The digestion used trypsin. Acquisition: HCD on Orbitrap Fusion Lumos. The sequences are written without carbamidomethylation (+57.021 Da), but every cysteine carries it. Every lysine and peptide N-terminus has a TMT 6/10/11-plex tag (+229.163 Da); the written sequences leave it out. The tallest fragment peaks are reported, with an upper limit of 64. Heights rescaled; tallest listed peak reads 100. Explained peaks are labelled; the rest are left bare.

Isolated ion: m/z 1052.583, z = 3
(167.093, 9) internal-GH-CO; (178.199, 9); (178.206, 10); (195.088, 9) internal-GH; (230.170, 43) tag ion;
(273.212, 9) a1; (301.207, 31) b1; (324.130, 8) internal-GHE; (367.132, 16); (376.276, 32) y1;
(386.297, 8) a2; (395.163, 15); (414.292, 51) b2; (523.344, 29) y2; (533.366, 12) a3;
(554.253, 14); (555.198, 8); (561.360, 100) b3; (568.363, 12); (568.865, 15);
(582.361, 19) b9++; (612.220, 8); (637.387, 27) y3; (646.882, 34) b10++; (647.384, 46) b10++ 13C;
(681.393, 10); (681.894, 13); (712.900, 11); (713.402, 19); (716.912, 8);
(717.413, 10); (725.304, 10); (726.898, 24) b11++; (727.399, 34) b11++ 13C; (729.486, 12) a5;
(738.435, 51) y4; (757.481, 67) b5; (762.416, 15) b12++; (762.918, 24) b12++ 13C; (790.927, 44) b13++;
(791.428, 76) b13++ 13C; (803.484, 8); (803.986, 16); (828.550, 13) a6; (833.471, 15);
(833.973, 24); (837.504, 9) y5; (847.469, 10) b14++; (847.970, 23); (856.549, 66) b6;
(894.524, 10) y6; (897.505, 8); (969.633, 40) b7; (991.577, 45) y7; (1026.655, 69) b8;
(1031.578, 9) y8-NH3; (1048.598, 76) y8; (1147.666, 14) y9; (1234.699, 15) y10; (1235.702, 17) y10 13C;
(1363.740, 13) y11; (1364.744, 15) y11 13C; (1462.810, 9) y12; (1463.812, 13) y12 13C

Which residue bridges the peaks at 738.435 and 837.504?
Difference 99.069, in line with valine (V) (residue mass 99.068).

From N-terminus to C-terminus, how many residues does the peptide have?
Length: 26 residues.

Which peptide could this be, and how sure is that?
ALFPVVLGHECAGIVESVGPGVTNFK (confidence 99%)

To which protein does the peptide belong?
All-trans-retinol dehydrogenase [NAD(+)] ADH4 (Adh4, Q9QYY9), residues 60 to 85.

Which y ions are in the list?
y1, y2, y3, y4, y5, y6, y7, y8, y9, y10, y11 and y12.

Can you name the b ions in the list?
b1, b2, b3, b5, b6, b7, b8, b9, b10, b11, b12, b13 and b14.

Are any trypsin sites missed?
Zero.